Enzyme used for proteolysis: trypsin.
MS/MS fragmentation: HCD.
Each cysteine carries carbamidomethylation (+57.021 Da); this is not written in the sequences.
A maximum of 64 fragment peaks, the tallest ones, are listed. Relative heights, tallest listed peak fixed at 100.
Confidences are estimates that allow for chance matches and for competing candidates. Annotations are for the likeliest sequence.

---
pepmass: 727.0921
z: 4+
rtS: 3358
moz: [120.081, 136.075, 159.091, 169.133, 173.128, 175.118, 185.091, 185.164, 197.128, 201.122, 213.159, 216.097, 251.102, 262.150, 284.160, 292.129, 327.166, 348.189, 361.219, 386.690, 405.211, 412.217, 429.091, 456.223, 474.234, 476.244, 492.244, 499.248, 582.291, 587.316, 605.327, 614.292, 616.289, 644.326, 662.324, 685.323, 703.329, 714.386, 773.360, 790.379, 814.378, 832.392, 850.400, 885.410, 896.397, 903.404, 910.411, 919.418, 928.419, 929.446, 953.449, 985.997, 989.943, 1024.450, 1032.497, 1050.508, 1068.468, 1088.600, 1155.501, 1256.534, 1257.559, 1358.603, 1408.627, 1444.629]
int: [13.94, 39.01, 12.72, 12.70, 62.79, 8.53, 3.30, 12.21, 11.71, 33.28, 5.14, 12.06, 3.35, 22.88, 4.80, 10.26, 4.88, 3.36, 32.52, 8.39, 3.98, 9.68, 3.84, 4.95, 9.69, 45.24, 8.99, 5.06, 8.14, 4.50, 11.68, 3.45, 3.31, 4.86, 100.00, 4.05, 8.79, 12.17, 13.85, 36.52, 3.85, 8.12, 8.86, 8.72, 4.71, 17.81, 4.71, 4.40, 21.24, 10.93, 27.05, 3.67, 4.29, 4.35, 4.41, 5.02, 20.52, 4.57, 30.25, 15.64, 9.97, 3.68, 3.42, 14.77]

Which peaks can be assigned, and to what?
immonium F 120.081
immonium Y 136.075
immonium W 159.091
internal PV-CO 169.133
a2 173.128
y1 175.118
internal PV 197.128
b2 201.122
internal SQ 216.097
y2 262.150
internal PVS 284.160
internal YQ 292.129
b3 348.189
y3 361.219
y6-H2O 2+ 386.690
internal IFSG 405.211
internal PVSQ 412.217
b5-H2O 474.234
y4 476.244
b5 492.244
internal PVSQS 499.248
b6-H2O 587.316
b6 605.327
y5 662.324
y6-NH3 773.360
y6 790.379
y16-H2O 2+ 919.418
y16 2+ 928.419
y7 953.449
b11-H2O 1032.497
b11 1050.508
y8 1068.468
y9 1155.501
y12 1444.629

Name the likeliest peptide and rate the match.
SIFSGIGSTAEPVSQSTTSDYQWDVSR - 0.99

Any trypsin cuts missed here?
None present.

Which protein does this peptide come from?
Protein LYRIC (MTDH, Q86UE4), residues 344 to 370.

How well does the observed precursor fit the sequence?
The deviation from the calculated m/z of 727.0926 is -0.7 ppm.